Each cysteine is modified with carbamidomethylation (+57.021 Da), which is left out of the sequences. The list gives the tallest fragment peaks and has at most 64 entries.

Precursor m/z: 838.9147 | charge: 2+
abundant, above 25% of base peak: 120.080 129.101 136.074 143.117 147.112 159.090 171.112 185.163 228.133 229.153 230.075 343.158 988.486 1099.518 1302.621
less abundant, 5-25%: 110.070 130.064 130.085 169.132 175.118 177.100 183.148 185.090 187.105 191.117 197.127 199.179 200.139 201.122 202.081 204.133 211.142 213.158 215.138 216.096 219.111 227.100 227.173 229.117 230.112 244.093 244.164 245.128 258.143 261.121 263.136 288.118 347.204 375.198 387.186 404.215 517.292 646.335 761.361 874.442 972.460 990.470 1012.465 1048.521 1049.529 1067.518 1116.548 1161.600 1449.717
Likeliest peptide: AVGFWQNLDELQEK
Confidence: 0.99
Mods: none
Formula: C76H113N19O24
Calculated monoisotopic mass: 1675.8206 Da
Backbone bonds with an ion: 11 of 13
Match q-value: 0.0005
Measured neutral mass: 1675.815 Da
Order not fixed by the main ion series: A1-V2, Q12-E13
Annotated peaks: 147.11 [y1], 404.22 [y3], 517.29 [y4], 646.34 [y5], 761.36 [y6], 874.44 [y7], 988.49 [y8], 1116.55 [y9], 1302.62 [y10], 171.11 [b2], 228.13 [b3], 375.20 [b4], 129.10 [y1-H2O], 130.09 [y1-NH3], 258.14 [y2-H2O], 387.19 [y3-NH3], 1099.52 [y9-NH3], 143.12 [a2], 200.14 [a3], 347.20 [a4], 201.12 [int. LD-CO], 229.12 [int. LD], 343.16 [int. NLD], 120.08 [immonium F], 159.09 [immonium W]

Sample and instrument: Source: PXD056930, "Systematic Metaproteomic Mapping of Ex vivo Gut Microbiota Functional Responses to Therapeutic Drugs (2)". Sample conditions: organism: human gut metagenome; material: feces (ex vivo cultured gut microbiota). The digestion used trypsin. Mass spectrometer Orbitrap Exploris 480, fragmentation HCD.